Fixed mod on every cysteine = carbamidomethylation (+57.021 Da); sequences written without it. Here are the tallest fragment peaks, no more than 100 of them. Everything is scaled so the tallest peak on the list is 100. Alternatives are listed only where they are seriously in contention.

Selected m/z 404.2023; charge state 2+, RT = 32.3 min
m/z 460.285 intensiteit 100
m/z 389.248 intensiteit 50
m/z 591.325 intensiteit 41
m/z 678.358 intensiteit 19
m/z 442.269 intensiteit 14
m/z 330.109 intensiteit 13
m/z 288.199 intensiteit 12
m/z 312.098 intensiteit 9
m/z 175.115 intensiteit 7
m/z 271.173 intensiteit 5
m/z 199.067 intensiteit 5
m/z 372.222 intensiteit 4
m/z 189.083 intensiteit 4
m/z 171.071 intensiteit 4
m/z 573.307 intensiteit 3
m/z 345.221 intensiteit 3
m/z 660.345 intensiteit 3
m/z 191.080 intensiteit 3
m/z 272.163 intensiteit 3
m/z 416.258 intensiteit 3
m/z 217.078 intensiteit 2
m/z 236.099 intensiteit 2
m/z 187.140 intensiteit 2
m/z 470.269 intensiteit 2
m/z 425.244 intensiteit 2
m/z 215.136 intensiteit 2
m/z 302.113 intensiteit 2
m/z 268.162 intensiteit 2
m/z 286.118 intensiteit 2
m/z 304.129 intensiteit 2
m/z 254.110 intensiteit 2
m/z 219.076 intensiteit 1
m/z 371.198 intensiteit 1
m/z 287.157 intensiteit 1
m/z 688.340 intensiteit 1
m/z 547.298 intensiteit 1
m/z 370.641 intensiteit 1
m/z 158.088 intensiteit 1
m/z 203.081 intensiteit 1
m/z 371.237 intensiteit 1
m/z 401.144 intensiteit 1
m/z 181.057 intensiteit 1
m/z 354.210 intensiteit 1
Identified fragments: 175.115: y1 | 288.199: y2 | 389.248: y3 | 460.285: y4 | 591.325: y5 | 678.358: y6 | 217.078: b2 | 158.088: y1-17 | 271.173: y2-17 | 371.237: y3-18 | 372.222: y3-17 | 442.269: y4-18 | 573.307: y5-18 | 287.157: y5-18^2+ | 660.345: y6-18 | 199.067: b2-18 | 330.109: b3-18 | 401.144: b4-18 | 189.083: a2 | 215.136: internal TL | 286.118: internal MAT-18 | 304.129: internal MAT
Putative peptide: ESMATLR
Estimated probability: 95%
Close rivals: nothing close
Mass error: -6.9 ppm
Measured neutral mass: 806.390 Da

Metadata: The sample was taken from Pseudomonas phage LUZ19. Protease for the digest: trypsin. Spectra from impact II.